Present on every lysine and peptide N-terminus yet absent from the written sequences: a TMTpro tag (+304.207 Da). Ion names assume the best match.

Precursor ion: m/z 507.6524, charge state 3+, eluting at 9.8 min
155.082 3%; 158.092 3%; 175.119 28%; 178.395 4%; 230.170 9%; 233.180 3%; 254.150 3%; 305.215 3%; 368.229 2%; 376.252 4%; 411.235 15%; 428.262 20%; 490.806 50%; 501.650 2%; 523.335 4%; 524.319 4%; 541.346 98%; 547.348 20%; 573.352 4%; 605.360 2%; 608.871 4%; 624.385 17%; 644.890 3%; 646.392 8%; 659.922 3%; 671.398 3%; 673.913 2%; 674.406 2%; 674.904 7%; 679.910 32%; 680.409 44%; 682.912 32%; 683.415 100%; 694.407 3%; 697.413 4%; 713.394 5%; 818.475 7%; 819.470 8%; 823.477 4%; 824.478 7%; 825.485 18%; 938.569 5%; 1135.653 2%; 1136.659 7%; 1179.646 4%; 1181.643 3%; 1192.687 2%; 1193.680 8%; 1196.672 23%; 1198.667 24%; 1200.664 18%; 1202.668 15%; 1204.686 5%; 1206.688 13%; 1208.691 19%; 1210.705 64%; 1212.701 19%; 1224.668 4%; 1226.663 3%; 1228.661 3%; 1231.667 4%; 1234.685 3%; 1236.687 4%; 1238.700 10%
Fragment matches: {"175.119": "y1 +R", "428.262": "y4 +PGV", "541.346": "y5 +I", "713.394": "y7 +GD", "573.352": "y8 2+ +K", "376.252": "b1 +A", "490.806": "b4 2+ +KGD", "547.348": "b5 2+ +I", "624.385": "b7 2+ +PG", "673.913": "b8 2+ +V", "158.092": "y1-NH3", "411.235": "y4-NH3", "524.319": "y5-NH3", "501.650": "precursor-H2O 3+", "254.150": "int(PGV)", "605.360": "int(KGD)", "305.215": "tag ion"}
Ranked matches:
  AKGDIPGVR 99%
Modifications: only the fixed ones
Chemical formula: C55[13C]14H119N15[15N]4O18
Intensity explained: 33%
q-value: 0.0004
Precursor neutral mass: 1519.935 Da

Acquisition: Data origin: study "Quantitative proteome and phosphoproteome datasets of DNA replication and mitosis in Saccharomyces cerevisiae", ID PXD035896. Species of origin: Saccharomyces cerevisiae. The sample: strain: W303; material: cells; genotype: wild type; medium: YEPD (yeast extract, peptone, glucose); method: TMT isobaric labelling. Enzymatic digestion was performed using trypsin. Peptides were fragmented with HCD.